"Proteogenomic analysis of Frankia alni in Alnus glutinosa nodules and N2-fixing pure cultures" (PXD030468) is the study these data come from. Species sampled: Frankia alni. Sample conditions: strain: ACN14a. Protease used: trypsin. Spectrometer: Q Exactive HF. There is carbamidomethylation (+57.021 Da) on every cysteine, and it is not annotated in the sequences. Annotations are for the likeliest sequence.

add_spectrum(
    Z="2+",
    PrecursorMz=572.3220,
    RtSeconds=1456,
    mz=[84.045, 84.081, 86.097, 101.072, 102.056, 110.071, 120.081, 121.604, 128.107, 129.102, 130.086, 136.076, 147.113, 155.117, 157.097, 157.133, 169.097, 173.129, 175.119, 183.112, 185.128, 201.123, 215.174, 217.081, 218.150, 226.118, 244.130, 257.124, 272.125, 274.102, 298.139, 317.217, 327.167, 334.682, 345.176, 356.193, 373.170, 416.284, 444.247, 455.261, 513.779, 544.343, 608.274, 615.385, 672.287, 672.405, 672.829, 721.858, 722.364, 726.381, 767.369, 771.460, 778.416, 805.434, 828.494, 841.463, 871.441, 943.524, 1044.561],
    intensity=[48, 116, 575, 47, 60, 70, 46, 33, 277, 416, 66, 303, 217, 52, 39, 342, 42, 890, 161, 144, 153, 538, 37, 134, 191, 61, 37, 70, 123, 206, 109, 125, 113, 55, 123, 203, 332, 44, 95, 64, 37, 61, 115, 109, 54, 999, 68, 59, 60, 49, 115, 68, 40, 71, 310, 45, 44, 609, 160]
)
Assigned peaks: imm Q-NH3 (84.045); imm K-NH3 (84.081); imm Q (101.072); y1-H2O (129.102); y1-NH3 (130.086); y1 (147.113); internal GV (157.097); a2 (173.129); b2-H2O (183.112); b2 (201.123); internal TD (217.081); y2 (218.150); internal GAQ (257.124); internal DGV (272.125); internal TDG (274.102); b3-H2O (298.139); y3 (317.217); a4 (345.176); internal VGAQ (356.193); b4 (373.170); y4 (416.284); y11-H2O++ (513.779); y5 (544.343); y6 (615.385); y7 (672.405); y8 (771.460); y9 (828.494); y10 (943.524); y11 (1044.561)
Rank 1: VTDGVGAQVVAK, near certain, 99%
Share of listed intensity explained: 66%
Bonds covered: 11 of 11
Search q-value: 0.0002
Source protein: Cysteine synthase (cysK, Q0RKG4)
Order not fixed by the main ion series: none